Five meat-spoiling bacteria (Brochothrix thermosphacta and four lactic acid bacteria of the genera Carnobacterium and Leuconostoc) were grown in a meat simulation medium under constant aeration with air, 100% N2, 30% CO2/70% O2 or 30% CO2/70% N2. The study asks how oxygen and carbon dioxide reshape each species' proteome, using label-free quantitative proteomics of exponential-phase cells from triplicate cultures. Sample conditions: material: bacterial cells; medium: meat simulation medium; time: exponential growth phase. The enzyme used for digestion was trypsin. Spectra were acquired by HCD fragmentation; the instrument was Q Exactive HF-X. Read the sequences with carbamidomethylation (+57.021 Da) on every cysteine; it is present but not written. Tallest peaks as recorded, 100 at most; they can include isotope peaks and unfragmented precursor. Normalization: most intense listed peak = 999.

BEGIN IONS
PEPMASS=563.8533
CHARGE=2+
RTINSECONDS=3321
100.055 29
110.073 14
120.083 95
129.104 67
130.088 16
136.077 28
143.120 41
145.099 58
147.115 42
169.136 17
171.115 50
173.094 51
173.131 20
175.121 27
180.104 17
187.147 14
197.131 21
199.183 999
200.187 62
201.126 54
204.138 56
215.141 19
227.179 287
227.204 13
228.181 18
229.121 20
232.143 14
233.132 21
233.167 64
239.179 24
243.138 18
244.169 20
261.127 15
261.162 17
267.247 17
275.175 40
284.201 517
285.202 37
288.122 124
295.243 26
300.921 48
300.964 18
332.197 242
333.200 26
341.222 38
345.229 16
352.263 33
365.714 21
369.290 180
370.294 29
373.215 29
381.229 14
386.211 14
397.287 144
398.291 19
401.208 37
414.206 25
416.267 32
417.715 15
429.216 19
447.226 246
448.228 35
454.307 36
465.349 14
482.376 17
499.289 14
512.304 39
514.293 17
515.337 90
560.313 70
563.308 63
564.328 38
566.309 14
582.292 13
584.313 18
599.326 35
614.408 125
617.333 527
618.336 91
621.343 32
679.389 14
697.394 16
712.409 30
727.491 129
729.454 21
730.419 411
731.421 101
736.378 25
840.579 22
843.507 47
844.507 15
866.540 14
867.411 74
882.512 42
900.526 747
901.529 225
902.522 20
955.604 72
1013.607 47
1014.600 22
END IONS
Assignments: a2 = 199.183 | y10 = 900.526 | y7 = 617.333 | b3 = 284.201 | y8 = 730.419 | b2 = 227.179 | y5 = 447.226 | y4 = 332.197 | y10 isotope = 901.529 | a4 = 369.290 | b4 = 397.287 | y8 isotope = 731.421 | y7 isotope = 618.336 | y6 = 560.313 | y1-H2O = 129.104 | a2 isotope = 200.187 | y2 = 204.138 | int(LN[+0.9840]-CO) = 201.126 | int(IG) = 171.115 | y9 = 843.507 | y11 = 1013.607 | y1 = 147.115 | int(IG-CO) = 143.120 | y3 = 275.175 | int(GLIG) = 341.222 | b3 isotope = 285.202 | y5 isotope = 448.228 | a4 isotope = 370.294 | y4 isotope = 333.200 | y8 2+ = 365.714 | int(LN[+0.9840]) = 229.121 | b4 isotope = 398.291 | b2 isotope = 228.181 | y1-NH3 = 130.088 | y9 isotope = 844.507
Plausible peptides:
1. LIGLIGLN[+0.9840]GAGK 99%
Chemical formula: C51H91N13O15
Precursor error: +14.4 ppm
Explained intensity: 72%
Neutral mass: 1125.692 Da